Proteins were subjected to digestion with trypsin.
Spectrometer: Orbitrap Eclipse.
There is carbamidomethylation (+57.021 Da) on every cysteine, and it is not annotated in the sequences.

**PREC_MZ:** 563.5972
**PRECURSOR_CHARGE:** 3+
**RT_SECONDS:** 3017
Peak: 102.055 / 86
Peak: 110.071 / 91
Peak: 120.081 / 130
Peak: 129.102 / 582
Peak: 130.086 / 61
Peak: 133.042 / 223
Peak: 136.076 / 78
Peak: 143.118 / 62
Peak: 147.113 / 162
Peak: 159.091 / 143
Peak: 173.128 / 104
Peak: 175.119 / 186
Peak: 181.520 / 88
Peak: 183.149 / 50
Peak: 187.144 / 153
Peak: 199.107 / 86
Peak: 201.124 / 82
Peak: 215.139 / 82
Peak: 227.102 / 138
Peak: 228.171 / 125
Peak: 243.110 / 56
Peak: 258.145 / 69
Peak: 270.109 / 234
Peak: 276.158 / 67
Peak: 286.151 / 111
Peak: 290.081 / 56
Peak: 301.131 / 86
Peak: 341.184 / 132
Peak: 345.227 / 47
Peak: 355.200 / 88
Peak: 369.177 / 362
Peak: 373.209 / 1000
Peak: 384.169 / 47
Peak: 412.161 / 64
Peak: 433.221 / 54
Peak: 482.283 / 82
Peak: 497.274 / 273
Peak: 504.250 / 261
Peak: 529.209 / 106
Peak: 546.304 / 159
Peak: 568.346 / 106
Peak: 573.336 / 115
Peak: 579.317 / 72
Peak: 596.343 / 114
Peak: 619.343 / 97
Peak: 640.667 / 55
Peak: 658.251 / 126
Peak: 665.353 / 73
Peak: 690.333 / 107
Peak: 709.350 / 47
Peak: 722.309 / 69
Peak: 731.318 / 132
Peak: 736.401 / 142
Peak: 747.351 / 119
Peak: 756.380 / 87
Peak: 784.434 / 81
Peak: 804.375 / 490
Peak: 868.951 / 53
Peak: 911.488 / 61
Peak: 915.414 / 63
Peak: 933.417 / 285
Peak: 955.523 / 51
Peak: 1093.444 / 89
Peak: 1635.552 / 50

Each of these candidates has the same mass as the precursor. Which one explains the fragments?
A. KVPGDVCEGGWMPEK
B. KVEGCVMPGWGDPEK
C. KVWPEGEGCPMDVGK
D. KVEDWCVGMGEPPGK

Candidate A. Matched b and y ions per candidate: 14 for A, 6 for B, 3 for C and 3 for D.

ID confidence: 0.99
Interpreted peaks:
immonium E 102.055
y1-H2O 129.102
y1-NH3 130.086
immonium C(cam) 133.042
y1 147.113
immonium W 159.091
int(PE-CO) 199.107
int(PE) 227.102
b2 228.171
y2-H2O 258.145
int(PGD) 270.109
y2 276.158
int(CE) 290.081
int(GGW) 301.131
y3-H2O 355.200
int(VPGD) 369.177
y3 373.209
b5 497.274
y4 504.250
int(PGDVC) 529.209
a6 568.346
b6-NH3 579.317
b6 596.343
int(PGDVCE) 658.251
y5 690.333
y13-H2O^2+ 722.309
y13^2+ 731.318
y6 747.351
b7 756.380
y7 804.375
y8-H2O 915.414
y8 933.417
y9 1093.444